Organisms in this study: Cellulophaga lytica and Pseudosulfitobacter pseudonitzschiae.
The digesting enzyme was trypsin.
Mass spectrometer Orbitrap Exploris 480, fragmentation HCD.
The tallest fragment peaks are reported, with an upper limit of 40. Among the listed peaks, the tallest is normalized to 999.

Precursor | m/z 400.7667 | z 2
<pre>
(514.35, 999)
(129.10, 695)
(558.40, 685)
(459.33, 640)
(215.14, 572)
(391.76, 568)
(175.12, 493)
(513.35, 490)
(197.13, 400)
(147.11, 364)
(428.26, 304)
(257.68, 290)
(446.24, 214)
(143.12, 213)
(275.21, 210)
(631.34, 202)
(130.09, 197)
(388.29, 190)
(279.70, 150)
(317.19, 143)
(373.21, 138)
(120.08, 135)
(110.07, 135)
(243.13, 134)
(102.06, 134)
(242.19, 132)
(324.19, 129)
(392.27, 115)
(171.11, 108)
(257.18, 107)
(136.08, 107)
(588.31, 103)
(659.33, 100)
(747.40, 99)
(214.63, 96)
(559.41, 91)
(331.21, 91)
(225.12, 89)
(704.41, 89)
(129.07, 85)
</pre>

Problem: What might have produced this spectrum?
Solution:
1. EIVALKK (very high)

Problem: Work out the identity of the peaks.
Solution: 147.11: y1 | 275.21: y2 | 388.29: y3 | 459.33: y4 | 558.40: y5 | 279.70: y5^2 | 243.13: b2 | 129.10: y1-H2O | 130.09: y1-NH3 | 225.12: b2-H2O | 324.19: b3-H2O | 102.06: a1 | 215.14: a2 | 391.76: prec-H2O^2

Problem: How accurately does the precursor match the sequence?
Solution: By calculation the m/z is 400.7656, which means an error of +2.6 ppm.

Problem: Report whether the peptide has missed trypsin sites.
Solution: Count: 1. Location: after K6.

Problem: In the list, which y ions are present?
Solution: y1, y2, y3, y4 and y5.